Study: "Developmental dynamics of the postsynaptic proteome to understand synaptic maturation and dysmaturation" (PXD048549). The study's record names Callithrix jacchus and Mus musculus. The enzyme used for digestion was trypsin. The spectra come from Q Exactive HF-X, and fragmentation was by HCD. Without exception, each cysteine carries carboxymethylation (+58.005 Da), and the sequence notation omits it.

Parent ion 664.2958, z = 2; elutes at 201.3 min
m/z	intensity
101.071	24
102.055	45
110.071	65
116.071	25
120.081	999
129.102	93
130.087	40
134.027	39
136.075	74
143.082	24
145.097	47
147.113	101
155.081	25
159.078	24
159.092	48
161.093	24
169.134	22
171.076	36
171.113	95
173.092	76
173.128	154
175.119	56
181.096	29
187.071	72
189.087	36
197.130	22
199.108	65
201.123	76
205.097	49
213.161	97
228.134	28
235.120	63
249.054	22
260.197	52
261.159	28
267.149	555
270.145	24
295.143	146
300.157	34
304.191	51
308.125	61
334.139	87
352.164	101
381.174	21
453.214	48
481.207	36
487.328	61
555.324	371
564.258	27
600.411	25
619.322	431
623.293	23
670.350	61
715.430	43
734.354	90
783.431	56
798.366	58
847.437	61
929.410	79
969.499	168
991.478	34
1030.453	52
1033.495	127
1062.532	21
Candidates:
- EAPTMTEFLCK [90%]
Mods: only the fixed ones
Elemental formula: C57H90N12O20S2
Mass error: -4.9 ppm
Backbone bonds with an ion: 6 of 10
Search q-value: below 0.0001
Source protein: 1-acylglycerol-3-phosphate O-acyltransferase 5 (AGPAT5, F7HJ63)
Residues: 243-253
Identified fragments: a1 at 102.06, Imm-F at 120.08, y1-H2O at 129.10, y1-NH3 at 130.09, y1 at 147.11, a2 at 173.09, a3 at 270.15, y2 at 308.13, b4-H2O at 381.17, y9^2+ at 564.26, y6 at 798.37, y7 at 929.41, y8 at 1030.45
Probable second peptide in the scan: FFGEIDPSLM(+15.99)R (2+, m/z 664.32): y1 at 175.12, b2 at 295.14, b3 at 352.16, b4 at 481.21, y5 at 619.32, y7 at 847.44, y9 at 1033.50